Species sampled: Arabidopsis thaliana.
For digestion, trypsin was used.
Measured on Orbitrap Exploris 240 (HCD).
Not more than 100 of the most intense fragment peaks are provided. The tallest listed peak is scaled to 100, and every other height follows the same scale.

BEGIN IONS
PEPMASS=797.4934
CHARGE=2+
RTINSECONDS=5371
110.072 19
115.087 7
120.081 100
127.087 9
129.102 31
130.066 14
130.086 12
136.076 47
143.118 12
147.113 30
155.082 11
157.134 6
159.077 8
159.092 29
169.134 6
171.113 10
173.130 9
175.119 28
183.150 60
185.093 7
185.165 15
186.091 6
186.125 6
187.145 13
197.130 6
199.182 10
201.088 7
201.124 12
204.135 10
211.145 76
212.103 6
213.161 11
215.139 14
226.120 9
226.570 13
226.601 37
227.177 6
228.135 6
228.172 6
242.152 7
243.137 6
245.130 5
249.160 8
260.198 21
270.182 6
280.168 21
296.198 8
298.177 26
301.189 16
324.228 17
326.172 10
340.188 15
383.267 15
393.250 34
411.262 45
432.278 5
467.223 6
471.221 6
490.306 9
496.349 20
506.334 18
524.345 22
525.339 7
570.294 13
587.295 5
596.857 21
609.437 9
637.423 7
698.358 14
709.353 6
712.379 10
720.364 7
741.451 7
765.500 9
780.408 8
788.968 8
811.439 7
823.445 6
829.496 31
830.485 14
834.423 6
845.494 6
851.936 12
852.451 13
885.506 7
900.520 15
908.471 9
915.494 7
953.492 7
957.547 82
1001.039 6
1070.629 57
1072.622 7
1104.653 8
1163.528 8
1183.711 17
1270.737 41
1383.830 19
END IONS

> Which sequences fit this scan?
LPLSLIGAPLEMVLK
Probability: 99%

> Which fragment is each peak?
129.10 (y1-H2O), 130.09 (y1-NH3), 143.12 (internal-IG-CO), 147.11 (y1), 171.11 (internal-IG), 173.13 (internal-LS-CO), 183.15 (a2), 185.17 (internal-VL-CO), 199.18 (internal-LI-CO), 201.12 (internal-LS), 211.15 (b2), 213.16 (internal-VL), 226.12 (internal-GAP), 227.18 (internal-LI), 242.15 (internal-IGA), 260.20 (y2), 280.17 (internal-PLS-H2O), 298.18 (internal-PLS), 324.23 (b3), 340.19 (internal-PLE), 383.27 (a4), 393.25 (b4-H2O), 411.26 (b4), 490.31 (y4), 496.35 (a5), 506.33 (b5-H2O), 524.35 (b5), 570.29 (internal-PLEMV), 609.44 (a6), 637.42 (b6), 788.97 (precursor-NH3++), 900.52 (y8), 957.55 (y9), 1070.63 (y10), 1183.71 (y11), 1270.74 (y12), 1383.83 (y13)

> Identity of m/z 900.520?
The peak at m/z 900.520 comes from y8, that is, the last 8 residues (APLEMVLK), charge 1+.

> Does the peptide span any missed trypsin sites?
None present.